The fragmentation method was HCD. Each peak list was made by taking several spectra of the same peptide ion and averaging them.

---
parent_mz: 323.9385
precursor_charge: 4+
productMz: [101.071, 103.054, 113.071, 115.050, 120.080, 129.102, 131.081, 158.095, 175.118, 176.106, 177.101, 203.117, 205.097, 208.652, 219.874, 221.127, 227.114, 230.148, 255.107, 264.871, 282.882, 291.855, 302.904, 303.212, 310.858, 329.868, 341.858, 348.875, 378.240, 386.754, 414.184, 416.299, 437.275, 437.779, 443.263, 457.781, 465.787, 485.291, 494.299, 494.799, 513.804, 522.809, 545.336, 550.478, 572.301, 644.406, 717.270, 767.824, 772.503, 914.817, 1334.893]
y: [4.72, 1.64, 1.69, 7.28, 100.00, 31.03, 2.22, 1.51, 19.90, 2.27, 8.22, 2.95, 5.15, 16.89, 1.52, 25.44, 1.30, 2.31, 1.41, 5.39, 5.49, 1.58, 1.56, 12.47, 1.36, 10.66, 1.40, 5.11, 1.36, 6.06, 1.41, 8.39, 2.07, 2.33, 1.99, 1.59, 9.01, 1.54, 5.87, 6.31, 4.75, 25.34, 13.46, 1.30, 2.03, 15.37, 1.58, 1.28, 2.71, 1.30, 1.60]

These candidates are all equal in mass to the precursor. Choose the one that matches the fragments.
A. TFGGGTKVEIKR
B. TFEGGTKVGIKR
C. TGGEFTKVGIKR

A

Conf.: 99%
Assigned peaks: 115.05 is GG internal, 120.08 is imm F, 175.12 is y1+, 177.10 is FG-CO internal, 205.10 is FG internal, 208.65 is y3++, 221.13 is a2+, 230.15 is TK internal, 291.86 is y7+++, 303.21 is y2+, 310.86 is y8+++, 329.87 is y9+++, 348.88 is y10+++, 378.24 is y6-NH3++, 386.75 is y6++, 416.30 is y3+, 437.28 is y7++, 437.78 is y7++ 13C, 465.79 is y8++, 485.29 is y9-H2O++, 494.30 is y9++, 494.80 is y9++ 13C, 513.80 is y10-H2O++, 522.81 is y10++, 545.34 is y4+, 644.41 is y5+, 772.50 is y6+